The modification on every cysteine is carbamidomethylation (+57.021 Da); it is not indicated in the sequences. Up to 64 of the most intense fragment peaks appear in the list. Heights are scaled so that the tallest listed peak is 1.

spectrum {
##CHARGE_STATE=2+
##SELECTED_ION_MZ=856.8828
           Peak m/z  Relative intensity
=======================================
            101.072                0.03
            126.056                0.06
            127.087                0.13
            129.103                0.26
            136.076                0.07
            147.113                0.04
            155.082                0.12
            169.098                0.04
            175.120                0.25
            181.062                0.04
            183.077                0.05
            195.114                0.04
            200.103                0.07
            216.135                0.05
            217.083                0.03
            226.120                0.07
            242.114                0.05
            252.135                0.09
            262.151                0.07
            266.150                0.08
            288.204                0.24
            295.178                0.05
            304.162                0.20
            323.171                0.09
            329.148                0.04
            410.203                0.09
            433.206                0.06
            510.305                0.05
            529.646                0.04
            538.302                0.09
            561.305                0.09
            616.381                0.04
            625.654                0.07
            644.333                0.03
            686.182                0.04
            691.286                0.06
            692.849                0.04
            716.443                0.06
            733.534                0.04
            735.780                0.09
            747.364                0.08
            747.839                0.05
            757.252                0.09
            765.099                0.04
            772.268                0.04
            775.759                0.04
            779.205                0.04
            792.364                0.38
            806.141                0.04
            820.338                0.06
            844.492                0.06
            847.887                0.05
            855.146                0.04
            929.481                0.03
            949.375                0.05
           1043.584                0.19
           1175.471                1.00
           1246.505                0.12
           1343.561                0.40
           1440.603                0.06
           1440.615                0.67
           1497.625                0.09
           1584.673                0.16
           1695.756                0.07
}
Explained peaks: y1 +R at 175.120, y2 +E at 304.162, y3 +E at 433.206, y5 +EE at 691.286, y6 +E at 820.338, y7 +E at 949.375, y9 +PE at 1175.471, y10 +A at 1246.505, y11 +P at 1343.561, y12 +P at 1440.615, y13 +G at 1497.625, y14 +S at 1584.673, b2 +KS at 216.135, b6 at 538.302, b8-NH3 at 747.364, a6 at 510.305, parent-H2O^2+ at 847.887, int. GP-CO at 127.087, int. GP at 155.082, int. PA at 169.098, int. PP at 195.114, int. SGP at 242.114, int. GPP at 252.135, int. PPA at 266.150, int. GPPA at 323.171
Best match: KSGPPAPEEEEEEER - high, 99%
Modifications: none
Elemental formula: C70H109N19O31
Error: -1.5 ppm
Intensity explained: 58%
Measured neutral mass: 1711.751 Da
Order taken from the database: P7-E8

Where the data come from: Sample organism: Homo sapiens. Experimental condition: strain: HCT116 RAD21-mAID-mClover OsTIR1; material: chromatin-bound protein immunoprecipitate. The enzyme used for digestion was trypsin. Instrument of acquisition: Q Exactive. Multiply charged fragments may be listed at their singly charged m/z, since the data were charge-deconvoluted.